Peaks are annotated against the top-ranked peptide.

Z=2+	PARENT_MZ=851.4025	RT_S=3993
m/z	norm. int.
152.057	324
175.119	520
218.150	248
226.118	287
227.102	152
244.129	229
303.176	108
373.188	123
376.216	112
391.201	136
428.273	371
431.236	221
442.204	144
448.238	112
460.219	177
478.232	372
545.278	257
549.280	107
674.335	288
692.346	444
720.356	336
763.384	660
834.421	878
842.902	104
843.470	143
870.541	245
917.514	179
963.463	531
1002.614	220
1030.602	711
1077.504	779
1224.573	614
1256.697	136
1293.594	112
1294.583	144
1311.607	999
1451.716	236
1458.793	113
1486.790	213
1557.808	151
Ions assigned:
175.119 y(1) +R
303.176 y(2) +Q
431.236 y(4) +GA
545.278 y(5) +N
692.346 y(6) +F
763.384 y(7) +A
834.421 y(8) +A
963.463 y(9) +E
1077.504 y(10) +N
1224.573 y(11) +F
1311.607 y(12) +S
720.356 y(13)^2+ +K
391.201 b(3) +FDK
478.232 b(4) +S
1293.594 y(12)-H2O
1294.583 y(12)-NH3
373.188 b(3)-H2O
460.219 b(4)-H2O
244.129 int(DK)
Putative IDs:
* FDKSFNEAAFNGAQR (confident, 99%)
PTMs: none | Error: -0.1 ppm | Matched intensity: 62% | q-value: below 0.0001 | Protein match: Sugar ABC transporter, periplasmic sugar-binding protein (SPO0379, Q5LXG2) | Protein's organism: Ruegeria pomeroyi | Stretches of unproven order: F1-D2, G12-A13

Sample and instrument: Species in the dataset: Alteromonas macleodii and Ruegeria pomeroyi DSS-3. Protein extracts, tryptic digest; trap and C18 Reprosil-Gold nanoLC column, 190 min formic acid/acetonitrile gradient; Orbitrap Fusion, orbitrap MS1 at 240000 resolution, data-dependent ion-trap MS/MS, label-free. Experimental condition: strain: DSS-3; material: cells; medium: glucose + acetate. Enzyme used for proteolysis: trypsin. The mass spectrometer used for acquisition was Orbitrap Fusion.